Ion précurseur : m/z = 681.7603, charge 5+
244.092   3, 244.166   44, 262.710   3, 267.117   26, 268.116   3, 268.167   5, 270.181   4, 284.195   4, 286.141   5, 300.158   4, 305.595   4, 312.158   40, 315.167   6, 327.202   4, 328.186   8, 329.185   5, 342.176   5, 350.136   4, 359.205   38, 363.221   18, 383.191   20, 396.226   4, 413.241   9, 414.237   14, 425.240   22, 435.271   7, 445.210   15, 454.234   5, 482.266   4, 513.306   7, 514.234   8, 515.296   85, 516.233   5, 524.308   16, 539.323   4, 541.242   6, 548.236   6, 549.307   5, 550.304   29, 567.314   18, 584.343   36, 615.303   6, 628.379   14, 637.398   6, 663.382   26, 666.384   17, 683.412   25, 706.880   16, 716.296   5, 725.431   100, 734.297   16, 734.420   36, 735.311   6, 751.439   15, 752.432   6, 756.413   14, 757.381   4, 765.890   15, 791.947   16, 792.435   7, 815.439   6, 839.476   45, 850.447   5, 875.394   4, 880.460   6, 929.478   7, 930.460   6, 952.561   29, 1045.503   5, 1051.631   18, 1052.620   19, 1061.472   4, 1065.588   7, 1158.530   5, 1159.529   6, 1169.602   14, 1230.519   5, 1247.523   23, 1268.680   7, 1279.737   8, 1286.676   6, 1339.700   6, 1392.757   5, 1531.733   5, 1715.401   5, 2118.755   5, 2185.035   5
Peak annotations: ADG internal 244.09 | PVA internal 268.17 | b3 270.18 | VAD internal 286.14 | PVD internal 312.16 | SNI internal 315.17 | NIV internal 327.20 | VDI internal 328.19 | y3-NH3 342.18 | y3 359.21 | y7(2+) 363.22 | PVAD internal 383.19 | IVSN internal 414.24 | PVDI internal 425.24 | b5-NH3 454.23 | PVADM internal 514.23 | y5 515.30 | PVDIV internal 524.31 | PYTAD internal 548.24 | b6-NH3 567.31 | b6 584.34 | y6 628.38 | PVDIVL internal 637.40 | b7-NH3 666.38 | b7 683.41 | y7 725.43 | y8 839.48 | y17-NH3(2+) 880.46 | y9 952.56 | y10 1051.63 | b11 1065.59 | y12 1279.74
Peptide: GIVSNIVPVADMPYTADGEPVDIVLNPLGVPSR
Estimated confidence: very likely, 90%
Close rivals: none found
Intensity explained: 54%
Protein match: Bifunctional DNA-directed RNA polymerase subunit beta-beta' (rpoBC, O25806)
Protein positions: 1102-1134
Taxon: Helicobacter pylori

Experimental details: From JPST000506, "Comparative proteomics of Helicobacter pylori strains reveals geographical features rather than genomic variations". Experimental condition: organism: Helicobacter pylori. Protease: trypsin.